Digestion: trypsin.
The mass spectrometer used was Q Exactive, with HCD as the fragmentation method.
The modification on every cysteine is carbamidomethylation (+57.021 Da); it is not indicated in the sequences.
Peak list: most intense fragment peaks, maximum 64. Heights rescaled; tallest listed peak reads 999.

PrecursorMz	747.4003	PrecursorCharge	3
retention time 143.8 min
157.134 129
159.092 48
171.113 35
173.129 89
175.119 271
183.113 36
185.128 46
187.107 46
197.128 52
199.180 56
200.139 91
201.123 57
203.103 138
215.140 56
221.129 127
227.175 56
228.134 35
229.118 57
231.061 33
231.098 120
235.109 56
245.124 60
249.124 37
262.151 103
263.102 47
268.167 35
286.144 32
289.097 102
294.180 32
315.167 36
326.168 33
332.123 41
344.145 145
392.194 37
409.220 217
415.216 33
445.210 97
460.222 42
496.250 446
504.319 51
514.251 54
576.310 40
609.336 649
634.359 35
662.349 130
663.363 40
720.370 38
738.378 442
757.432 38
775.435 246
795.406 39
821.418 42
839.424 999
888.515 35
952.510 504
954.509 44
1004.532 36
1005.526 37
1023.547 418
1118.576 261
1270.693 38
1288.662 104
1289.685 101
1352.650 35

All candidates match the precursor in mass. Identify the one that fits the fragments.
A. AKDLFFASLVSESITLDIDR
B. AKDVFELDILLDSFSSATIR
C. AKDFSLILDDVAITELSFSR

It's C: AKDFSLILDDVAITELSFSR. b and y ions matched in the spectrum: 3 for A, 4 for B and 15 for C.

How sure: near certain, 99%
Peak labels: int. AI-CO at 157.134; int. VA at 171.113; int. SL-CO at 173.129; y1+ at 175.119; b2-NH3+ at 183.113; int. AI at 185.128; int. IT-H2O at 197.128; int. LI-CO at 199.180; b2+ at 200.139; int. SL at 201.123; int. TE-CO at 203.103; int. IT at 215.140; int. LI at 227.175; int. LD at 229.118; int. DD at 231.061; int. TE at 231.098; int. FS at 235.109; y2-NH3+ at 245.124; y2+ at 262.151; int. DF at 263.102; b3+ at 315.167; int. LDD at 344.145; y3-NH3+ at 392.194; y3+ at 409.220; int. AITE at 415.216; b4-NH3+ at 445.210; y4+ at 496.250; y5+ at 609.336; a6+ at 634.359; b6+ at 662.349; y6-H2O+ at 720.370; y6+ at 738.378; b7-H2O+ at 757.432; b7+ at 775.435; y7-H2O+ at 821.418; y7+ at 839.424; b8+ at 888.515; y8+ at 952.510; y17-H2O++ at 954.509; y9+ at 1023.547; b10+ at 1118.576